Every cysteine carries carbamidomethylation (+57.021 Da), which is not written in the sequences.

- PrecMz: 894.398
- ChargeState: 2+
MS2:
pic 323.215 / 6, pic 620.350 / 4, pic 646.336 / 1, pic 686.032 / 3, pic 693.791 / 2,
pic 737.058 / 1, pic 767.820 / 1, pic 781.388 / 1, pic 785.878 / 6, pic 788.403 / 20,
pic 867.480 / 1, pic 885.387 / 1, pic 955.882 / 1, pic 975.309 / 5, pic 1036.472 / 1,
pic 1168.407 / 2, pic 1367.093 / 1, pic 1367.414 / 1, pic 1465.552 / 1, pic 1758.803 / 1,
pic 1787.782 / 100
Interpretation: CEDR(+10)CEDGK(+8)PEAPAK(+8)
How sure: 0.55
Measured neutral mass: 1786.781 Da
Peak annotations: {"323.215": "y(3)", "620.350": "y(6)", "885.387": "precursor-H2O++", "975.309": "b(7)", "1465.552": "b(12)", "1787.782": "precursor"}

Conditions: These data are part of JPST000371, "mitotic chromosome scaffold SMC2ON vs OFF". The sample material stems from Gallus gallus. The study compares the protein composition of mitotic chromosome scaffolds from chicken cells with the condensin subunit SMC2 switched on or off. It uses SILAC labelling so that both conditions are mixed and quantified within the same runs. Proteins were cut into peptides with trypsin. MS instrument: LTQ Orbitrap Velos.